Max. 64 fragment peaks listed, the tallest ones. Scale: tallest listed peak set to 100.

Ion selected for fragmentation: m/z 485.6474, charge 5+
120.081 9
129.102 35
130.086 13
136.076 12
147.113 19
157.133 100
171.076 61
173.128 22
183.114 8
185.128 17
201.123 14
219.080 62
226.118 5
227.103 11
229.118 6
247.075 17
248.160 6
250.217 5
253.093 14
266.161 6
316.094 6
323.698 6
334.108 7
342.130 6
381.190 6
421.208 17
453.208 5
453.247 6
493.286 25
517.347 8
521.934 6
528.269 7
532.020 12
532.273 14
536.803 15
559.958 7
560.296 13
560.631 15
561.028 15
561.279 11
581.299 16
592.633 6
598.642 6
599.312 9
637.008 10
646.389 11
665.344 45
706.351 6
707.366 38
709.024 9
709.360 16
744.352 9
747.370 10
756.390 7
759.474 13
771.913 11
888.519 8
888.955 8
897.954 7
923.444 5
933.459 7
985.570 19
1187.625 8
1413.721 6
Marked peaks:
y1 +K	147.11
y2 +T	248.16
y4 +RI	517.35
y5 +E	646.39
y5++	323.70
y6 +L	759.47
y7 +E	888.52
y8 +P	985.57
y8++	493.29
y9++ +S	536.80
y10 +D	1187.63
y12 +PE	1413.72
y12++	707.37
y14+++ +HK	560.30
y15+++ +D	598.64
y17+++ +SI	665.34
y18+++ +M	709.02
y19+++ +D	747.37
b2 +AI	185.13
y1-H2O	129.10
y1-NH3	130.09
a2	157.13
internal SI-CO	173.13
internal SI-H2O	183.11
internal SI	201.12
internal MS	219.08
internal PE	227.10
internal ID	229.12
internal DM	247.08
internal DH	253.09
internal HK	266.16
internal DMS-H2O	316.09
internal DMS	334.11
internal PED	342.13
internal DHK	381.19
internal SIDH	453.21
y14+++ iso1	560.63
y18+++ iso1	709.36
Suggested sequence: AIDMSIDHKPEDSPELERITK (confidence 99%)
Molecular formula: C103H170N28O37S
Monoisotopic mass: 2423.2002 Da
Mass error: +0.2 ppm
Share of listed intensity explained: 69%
Source protein: protein-serine/threonine phosphatase (LOC113505975, A0A7E5WWV2)
Location: 485-505
Protein's organism: Trichoplusia ni
Neutral mass: 2423.201 Da
Order not shown by the fragments: A1-I2, S5-I6, H8-K9, P10-E11, R18-I19

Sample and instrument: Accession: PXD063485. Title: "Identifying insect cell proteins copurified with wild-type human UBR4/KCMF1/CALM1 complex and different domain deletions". organism=Trichoplusia ni. Sample details: strain: High Five cells; material: purified recombinant human UBR4/KCMF1/CALM1 complex with copurified insect proteins; extract: HisTrap affinity and size-exclusion purification. Protein cleavage by trypsin. The mass spectrometer used was Orbitrap Exploris 480, with HCD as the fragmentation method.